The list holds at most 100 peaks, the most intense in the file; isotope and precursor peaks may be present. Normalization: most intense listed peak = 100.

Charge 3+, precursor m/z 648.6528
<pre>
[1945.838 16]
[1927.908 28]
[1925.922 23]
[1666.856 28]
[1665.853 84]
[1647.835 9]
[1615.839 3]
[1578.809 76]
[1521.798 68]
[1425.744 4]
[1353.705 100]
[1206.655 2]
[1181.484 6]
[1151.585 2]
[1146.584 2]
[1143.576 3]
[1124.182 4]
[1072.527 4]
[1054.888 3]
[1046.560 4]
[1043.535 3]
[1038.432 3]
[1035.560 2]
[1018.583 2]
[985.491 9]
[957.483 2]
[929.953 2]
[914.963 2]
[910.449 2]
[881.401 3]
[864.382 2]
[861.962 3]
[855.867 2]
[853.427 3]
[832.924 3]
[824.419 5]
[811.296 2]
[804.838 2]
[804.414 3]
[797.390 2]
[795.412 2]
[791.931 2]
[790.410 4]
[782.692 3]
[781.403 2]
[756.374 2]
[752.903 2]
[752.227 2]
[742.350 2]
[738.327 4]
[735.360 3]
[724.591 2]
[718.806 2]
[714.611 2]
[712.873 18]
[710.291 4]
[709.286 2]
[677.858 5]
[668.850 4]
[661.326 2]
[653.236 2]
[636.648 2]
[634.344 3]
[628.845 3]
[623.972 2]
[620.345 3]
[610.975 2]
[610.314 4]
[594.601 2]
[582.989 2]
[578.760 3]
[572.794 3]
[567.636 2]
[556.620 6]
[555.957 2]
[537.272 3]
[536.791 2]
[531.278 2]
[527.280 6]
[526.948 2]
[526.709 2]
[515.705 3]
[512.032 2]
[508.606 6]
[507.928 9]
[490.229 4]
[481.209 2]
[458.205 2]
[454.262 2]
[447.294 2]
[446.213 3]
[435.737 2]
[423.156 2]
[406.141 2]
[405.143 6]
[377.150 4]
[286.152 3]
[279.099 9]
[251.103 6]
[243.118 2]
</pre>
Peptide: DYSGPAPLASDIHISTN[Deamidated]GK
ID confidence: low
Ions assigned:
- 251.10: a2
- 279.10: b2
- 405.14: b4-H2O
- 423.16: b4
- 435.74: y8++
- 526.95: y16+++
- 555.96: y17+++
- 610.31: y18+++
- 668.85: y13-NH3++
- 712.87: y14++
- 752.90: y15-NH3++
- 781.40: y16-NH3++
- 824.42: y17-H2O++
- 853.43: y8-NH3
- 914.96: y18++
- 985.49: y9
- 1072.53: y10
- 1143.58: y11
- 1353.71: y13
- 1521.80: y15
- 1578.81: y16
- 1647.84: y17-H2O
- 1665.85: y17
- 1666.86: y17 iso1

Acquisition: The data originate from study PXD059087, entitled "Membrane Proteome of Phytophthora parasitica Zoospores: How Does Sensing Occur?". Biological source: Phytophthora nicotianae. Recorded for this sample: material: zoospore flagella membrane fraction; time: zoospore stage; medium: V8 liquid medium, then 2% water agar for 7 days, zoospores released in water; extract: membrane-enriched (Mem-PER), SDS-PAGE gel band in-gel tryptic digest. Peptides were produced with trypsin as the protease. Spectra were acquired on timsTOF Pro.